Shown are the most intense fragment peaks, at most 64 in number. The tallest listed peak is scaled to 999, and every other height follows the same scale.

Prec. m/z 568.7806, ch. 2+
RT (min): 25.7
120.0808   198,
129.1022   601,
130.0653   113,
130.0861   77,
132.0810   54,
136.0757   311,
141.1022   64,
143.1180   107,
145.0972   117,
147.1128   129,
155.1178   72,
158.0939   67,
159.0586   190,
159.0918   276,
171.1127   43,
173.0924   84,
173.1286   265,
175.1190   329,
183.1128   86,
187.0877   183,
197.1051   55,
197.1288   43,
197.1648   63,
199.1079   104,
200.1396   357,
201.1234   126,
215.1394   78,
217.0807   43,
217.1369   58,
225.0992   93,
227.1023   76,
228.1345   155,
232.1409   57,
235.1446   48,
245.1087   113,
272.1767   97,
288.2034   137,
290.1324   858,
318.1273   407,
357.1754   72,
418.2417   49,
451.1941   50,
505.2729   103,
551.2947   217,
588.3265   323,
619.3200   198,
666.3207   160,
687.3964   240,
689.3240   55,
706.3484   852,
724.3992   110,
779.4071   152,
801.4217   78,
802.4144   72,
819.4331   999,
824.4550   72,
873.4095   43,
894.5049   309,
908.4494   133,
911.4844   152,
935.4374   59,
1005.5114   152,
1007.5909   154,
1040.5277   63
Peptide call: MWLSNSSVGR
Confidence: 99%
Theoretical neutral mass: 1135.5444 Da; Precursor mass error: +2.0 ppm; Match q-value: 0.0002; Neutral mass: 1135.547 Da
Peaks accounted for: {"175.1190": "y1", "232.1409": "y2", "418.2417": "y4", "505.2729": "y5", "619.3200": "y6", "706.3484": "y7", "819.4331": "y8", "1005.5114": "y9", "318.1273": "b2", "158.0939": "y1-NH3", "689.3240": "y7-NH3", "801.4217": "y8-H2O", "290.1324": "a2", "173.1286": "internal LS-CO", "183.1128": "internal LS-H2O", "201.1234": "internal LS", "159.0918": "Imm-W"}

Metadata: Digestion: trypsin. Instrument = Q Exactive HF; fragmentation = HCD.